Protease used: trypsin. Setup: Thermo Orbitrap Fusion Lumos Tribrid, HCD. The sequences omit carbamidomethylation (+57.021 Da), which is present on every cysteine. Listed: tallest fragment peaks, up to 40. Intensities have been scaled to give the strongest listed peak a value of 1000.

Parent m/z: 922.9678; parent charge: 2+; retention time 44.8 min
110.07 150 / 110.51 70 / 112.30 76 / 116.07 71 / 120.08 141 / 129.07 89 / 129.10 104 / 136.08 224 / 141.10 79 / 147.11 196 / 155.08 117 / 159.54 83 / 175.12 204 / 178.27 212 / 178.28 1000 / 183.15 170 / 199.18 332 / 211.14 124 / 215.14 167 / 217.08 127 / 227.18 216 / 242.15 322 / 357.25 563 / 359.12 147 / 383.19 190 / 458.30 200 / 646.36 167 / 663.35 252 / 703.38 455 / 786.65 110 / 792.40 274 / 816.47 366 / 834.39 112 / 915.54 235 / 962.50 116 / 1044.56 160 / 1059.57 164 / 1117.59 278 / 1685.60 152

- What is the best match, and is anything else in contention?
  LLTDDQDEVLGGMTPLK, probability 0.99

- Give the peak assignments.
  147.11 y1, 357.25 y3, 458.30 y4, 646.36 y6, 703.38 y7, 816.47 y8, 915.54 y9, 1044.56 y10, 227.18 b2, 129.10 y1-H2O, 199.18 a2, 359.12 int. DDQ

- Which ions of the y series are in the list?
  y1, y3, y4, y6, y7, y8, y9 and y10.